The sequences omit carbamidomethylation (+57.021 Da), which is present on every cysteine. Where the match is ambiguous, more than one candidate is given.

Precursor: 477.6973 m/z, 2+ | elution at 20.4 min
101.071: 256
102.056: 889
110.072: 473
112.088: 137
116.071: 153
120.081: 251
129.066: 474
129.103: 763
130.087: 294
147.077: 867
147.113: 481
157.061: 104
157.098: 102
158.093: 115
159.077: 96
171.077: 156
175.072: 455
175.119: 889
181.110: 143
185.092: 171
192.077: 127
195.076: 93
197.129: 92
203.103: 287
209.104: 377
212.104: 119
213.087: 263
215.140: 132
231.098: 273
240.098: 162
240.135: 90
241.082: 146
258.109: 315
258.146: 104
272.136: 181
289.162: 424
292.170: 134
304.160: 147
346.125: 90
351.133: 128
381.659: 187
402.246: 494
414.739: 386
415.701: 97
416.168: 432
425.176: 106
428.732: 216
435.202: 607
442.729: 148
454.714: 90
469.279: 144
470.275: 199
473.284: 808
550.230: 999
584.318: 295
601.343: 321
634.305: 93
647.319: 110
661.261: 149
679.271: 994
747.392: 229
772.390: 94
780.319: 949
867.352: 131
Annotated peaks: E immonium 102.056; R-NH3 immonium 112.088; a(2) 147.077; b(2)-H2O 157.061; y(1)-NH3 158.093; b(2) 175.072; y(1) 175.119; b(3)-H2O 258.109; y(2) 304.160; int. TED 346.125; y(6)-H2O^2 381.659; y(7)-H2O^2 425.176; y(3) 435.202; y(4) 550.230; y(5)-H2O 661.261; y(5) 679.271; y(6) 780.319; y(7) 867.352
ID: SSTEDMER
Posterior probability: 99%
Share of listed intensity explained: 42%
Backbone bonds with an ion: 7 of 7
From protein: Endoplasmic reticulum protein SC65 (P3H4, Q92791)
Location: 222-229
Organism: Homo sapiens
Order not fixed by the main ion series: none

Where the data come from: In terms of species, the sample is from Homo sapiens. Conditions of this sample: material: cell line; strain: TOV112D. Enzyme used for proteolysis: trypsin. MS2 fragmentation method: HCD.